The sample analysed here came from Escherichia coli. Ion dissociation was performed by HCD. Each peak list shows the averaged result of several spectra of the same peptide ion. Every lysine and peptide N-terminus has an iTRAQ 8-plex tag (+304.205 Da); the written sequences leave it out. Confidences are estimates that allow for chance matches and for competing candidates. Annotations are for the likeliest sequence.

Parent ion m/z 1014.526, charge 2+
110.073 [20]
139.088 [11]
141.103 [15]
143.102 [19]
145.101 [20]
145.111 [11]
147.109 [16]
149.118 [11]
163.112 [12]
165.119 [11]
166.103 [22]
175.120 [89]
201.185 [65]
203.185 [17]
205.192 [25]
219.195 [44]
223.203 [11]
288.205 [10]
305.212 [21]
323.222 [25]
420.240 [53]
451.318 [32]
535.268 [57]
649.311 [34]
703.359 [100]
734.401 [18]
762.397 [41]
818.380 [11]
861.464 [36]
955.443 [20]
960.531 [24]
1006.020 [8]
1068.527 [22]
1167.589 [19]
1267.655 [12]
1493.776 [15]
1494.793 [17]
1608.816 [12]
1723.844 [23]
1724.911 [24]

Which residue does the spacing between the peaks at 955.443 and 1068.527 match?
Spacing 113.084 -> leucine or isoleucine (L/I), residue mass 113.084.

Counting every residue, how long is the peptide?
Length: 14 residues.

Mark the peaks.
175.120 = y(1) +R, 703.359 = y(5), 818.380 = y(6) +D, 955.443 = y(7) +H, 1068.527 = y(8) +L, 1167.589 = y(9) +V, 1493.776 = y(12) +NLV, 1608.816 = y(13) +D, 420.240 = b(1) +D, 535.268 = b(2) +D, 649.311 = b(3) +N, 762.397 = b(4) +L, 861.464 = b(5) +V, 960.531 = b(6) +V, 734.401 = a(4), 1006.020 = precursor-NH3²⁺, 110.073 = imm H, 305.212 = tag ion, 1494.793 = y(12) iso1

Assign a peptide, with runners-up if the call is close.
1. DDNLVVLHDHYLDR [99%]